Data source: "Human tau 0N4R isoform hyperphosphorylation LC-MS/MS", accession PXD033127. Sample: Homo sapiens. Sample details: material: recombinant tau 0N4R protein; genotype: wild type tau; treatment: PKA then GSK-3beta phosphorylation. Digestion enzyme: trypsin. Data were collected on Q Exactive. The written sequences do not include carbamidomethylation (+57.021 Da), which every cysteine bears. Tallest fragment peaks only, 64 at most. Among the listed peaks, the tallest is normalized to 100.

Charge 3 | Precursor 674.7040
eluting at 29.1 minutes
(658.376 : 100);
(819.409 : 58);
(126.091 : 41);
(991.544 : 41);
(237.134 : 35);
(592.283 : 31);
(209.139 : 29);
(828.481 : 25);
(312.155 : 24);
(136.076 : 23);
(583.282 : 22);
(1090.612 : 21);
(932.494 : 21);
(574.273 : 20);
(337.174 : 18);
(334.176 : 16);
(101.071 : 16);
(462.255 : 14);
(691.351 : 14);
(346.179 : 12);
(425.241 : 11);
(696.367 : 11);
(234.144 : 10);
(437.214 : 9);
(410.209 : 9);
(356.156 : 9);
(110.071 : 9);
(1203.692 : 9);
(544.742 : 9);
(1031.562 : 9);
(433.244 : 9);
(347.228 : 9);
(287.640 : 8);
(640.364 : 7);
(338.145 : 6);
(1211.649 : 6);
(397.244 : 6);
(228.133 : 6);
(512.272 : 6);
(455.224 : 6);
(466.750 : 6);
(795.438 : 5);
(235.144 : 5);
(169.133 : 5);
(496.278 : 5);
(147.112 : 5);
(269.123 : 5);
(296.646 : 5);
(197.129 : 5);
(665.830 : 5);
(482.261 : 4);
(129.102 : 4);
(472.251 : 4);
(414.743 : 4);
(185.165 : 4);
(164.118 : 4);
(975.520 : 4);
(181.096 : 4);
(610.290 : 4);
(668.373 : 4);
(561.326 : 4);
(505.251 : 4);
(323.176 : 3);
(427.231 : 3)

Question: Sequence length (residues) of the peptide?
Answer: It contains 19 residues.

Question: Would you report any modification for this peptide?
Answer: Yes. To be listed: acetylation on K13.

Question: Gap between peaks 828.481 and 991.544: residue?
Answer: The residue matching the gap of 163.063 is tyrosine (Y), residue mass 163.063.

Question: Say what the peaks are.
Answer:
147.112  y1
234.144  y2
347.228  y3
462.255  y4
561.326  y5
658.376  y6
828.481  y7
414.743  y7²⁺
991.544  y8
496.278  y8²⁺
1090.612  y9
1203.692  y10
237.134  b2
505.251  b6
592.283  b7
296.646  b7²⁺
691.351  b8
346.179  b8²⁺
819.409  b9
410.209  b9²⁺
932.494  b10
466.750  b10²⁺
1031.562  b11
129.102  y1-H2O
640.364  y6-H2O
574.273  b7-H2O
287.640  b7-H2O²⁺
337.174  b8-H2O²⁺
209.139  a2
169.133  int(VP-CO)
197.129  int(VP)
228.133  int(VQ)
269.123  int(PGGG)
312.155  int(PVD)
334.176  int(YK[+42.0106])
356.156  int(PGGGS)
425.241  int(PVDL)
433.244  int(VYK[+42.0106])
455.224  int(PGGGSV)
482.261  int(K[+42.0106]PVD)
512.272  int(PVDLS)
101.071  imm. Q
110.071  imm. H
126.091  imm. K(ac)-NH3
136.076  imm. Y

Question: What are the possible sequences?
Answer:
1. HVPGGGSVQIVYK[+42.0106]PVDLSK: 90%

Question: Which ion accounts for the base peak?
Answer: Identity of m/z 658.376: y6 - the last 6 residues (PVDLSK), charge 1+.

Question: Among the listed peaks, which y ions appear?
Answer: y1, y2, y3, y4, y5, y6, y7, y8, y9 and y10.

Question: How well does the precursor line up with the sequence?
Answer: The theoretical value, m/z 674.7055, yields a relative error of -2.2 ppm.